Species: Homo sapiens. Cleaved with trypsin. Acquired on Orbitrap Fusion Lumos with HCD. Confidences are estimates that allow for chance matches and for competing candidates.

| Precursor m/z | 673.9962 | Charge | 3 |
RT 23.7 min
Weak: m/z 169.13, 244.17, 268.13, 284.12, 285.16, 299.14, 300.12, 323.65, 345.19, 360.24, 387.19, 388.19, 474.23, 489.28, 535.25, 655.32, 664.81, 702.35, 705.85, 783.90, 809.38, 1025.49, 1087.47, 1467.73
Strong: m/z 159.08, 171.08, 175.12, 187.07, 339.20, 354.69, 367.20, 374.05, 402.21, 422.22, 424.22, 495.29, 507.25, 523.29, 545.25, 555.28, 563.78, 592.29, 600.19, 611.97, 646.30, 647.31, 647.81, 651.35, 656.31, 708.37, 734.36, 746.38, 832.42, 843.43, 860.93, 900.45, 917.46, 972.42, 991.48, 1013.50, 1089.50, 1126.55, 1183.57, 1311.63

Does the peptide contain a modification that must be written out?
Yes, modified as follows: oxidation on P3, oxidation on P11 and oxidation on P12.

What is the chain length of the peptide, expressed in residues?
Number of residues: 21.

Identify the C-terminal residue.
R, arginine.

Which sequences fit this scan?
* GEP[Oxidation]GPVGVQGP[Oxidation]P[Oxidation]GPAGEEGKR - 0.90

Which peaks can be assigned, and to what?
{"a_2": 159.08, "internal-P[Oxidation]G": 171.08, "y_1": 175.12, "b_2": 187.07, "internal-P[Oxidation]GP": 268.13, "internal-GP[Oxidation]P[Oxidation]": 284.12, "internal-GVQ": 285.16, "internal-QGP[Oxidation]": 299.14, "b_3": 300.12, "y_3": 360.24, "internal-P[Oxidation]GPV": 367.20, "y_8++": 422.22, "internal-P[Oxidation]GPVG": 424.22, "y_4": 489.28, "y_10++": 507.25, "internal-P[Oxidation]GPVGV": 523.29, "b_6-H2O": 535.25, "y_11++": 563.78, "y_12++": 592.29, "y_19+++": 611.97, "y_13-H2O++": 647.31, "y_13-NH3++": 647.81, "y_13++": 656.31, "y_14++": 705.85, "y_15++": 734.36, "y_7": 746.38, "y_16++": 783.90, "y_17++": 832.42, "y_8": 843.43, "y_18++": 860.93, "y_9": 900.45, "y_19++": 917.46, "y_10": 1013.50, "y_11": 1126.55, "y_12": 1183.57, "y_13": 1311.63, "y_15": 1467.73}